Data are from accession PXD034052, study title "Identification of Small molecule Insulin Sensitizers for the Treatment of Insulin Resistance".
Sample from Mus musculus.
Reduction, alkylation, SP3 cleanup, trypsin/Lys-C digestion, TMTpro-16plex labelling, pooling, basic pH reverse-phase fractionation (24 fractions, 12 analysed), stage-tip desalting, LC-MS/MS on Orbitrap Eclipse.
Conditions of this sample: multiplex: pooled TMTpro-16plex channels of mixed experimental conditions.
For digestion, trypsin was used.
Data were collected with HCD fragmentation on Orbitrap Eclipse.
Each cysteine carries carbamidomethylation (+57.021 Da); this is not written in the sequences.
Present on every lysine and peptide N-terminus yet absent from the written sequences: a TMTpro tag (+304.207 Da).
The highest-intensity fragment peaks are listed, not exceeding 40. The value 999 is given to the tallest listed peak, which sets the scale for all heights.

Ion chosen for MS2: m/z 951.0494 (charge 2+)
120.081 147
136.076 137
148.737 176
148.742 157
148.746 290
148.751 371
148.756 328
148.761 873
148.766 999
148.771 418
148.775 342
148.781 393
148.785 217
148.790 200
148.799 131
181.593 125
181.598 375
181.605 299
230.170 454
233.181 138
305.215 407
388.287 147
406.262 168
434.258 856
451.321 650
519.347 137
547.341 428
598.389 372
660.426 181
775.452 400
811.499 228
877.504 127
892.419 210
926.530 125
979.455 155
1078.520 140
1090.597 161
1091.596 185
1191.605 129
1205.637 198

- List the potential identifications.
  ELLDTVN[Deamidated]NVFK (0.99)

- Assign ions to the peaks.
  immonium F (120.081), tag ion (305.215), a1 (406.262), b1 (434.258), y1 (451.321), a2 (519.347), b2 (547.341), y2 (598.389), b3 (660.426), b4 (775.452), y4 (811.499), y5 (926.530), b7 (1090.597), b7 13C (1091.596)